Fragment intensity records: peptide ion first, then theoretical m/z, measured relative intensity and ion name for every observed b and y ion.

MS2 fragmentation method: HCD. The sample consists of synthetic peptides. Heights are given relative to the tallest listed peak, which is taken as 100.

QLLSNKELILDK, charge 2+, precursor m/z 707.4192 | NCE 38
147.113	82	y1
242.150	46	b2
262.140	100	y2
355.234	19	b3
375.224	62	y3
407.227	5	b7(2+)
488.308	25	y4
530.306	5	y9(2+)
586.848	4	y10(2+)
601.392	23	y5
730.435	19	y6
813.446	4	b7
858.529	12	y7
926.531	5	b8
972.572	9	y8
1059.604	28	y9
1172.688	18	y10

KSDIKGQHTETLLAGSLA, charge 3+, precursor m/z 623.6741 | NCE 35
203.139	52	y2
216.134	4	b2
290.171	2	y3
331.161	13	b3
347.193	1	y4
418.230	2	y5
444.245	9	b4
447.743	3	b8(2+)
498.267	3	b9(2+)
562.788	8	b10(2+)
572.340	4	b5
613.312	38	b11(2+)
649.341	2	y13(2+)
669.854	100	b12(2+)
713.388	5	y14(2+)
726.396	73	b13(2+)
757.420	3	b7
761.915	25	b14(2+)
790.426	23	b15(2+)
833.942	22	b16(2+)
894.479	4	b8
1124.569	2	b10
1225.617	1	b11

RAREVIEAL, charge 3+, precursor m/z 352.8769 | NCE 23
132.102	21	y1
203.139	4	y2
257.148	2	b4(2+)
306.682	2	b5(2+)
363.224	11	b6(2+)
427.746	100	b7(2+)
463.264	76	b8(2+)
854.484	1	b7

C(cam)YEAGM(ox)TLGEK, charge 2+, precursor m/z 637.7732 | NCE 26
147.113	7	y1
276.155	4	y2
324.101	50	b2
333.177	16	y3
446.261	5	y4
453.144	49	b3
524.181	11	b4
547.309	7	y5
557.758	1	y10(2+)
694.344	4	y6
751.365	51	y7
822.403	70	y8
951.445	100	y9
1114.509	10	y10

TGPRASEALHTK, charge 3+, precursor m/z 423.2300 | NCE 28
147.113	16	y1
159.076	36	b2
193.113	7	y3(2+)
248.160	15	y2
285.174	17	y5(2+)
350.175	8	b7(2+)
385.219	21	y3
498.303	13	y4
510.765	14	b10(2+)
555.307	100	y10(2+)
569.341	23	y5
570.299	19	b6
583.817	92	y11(2+)
699.342	19	b7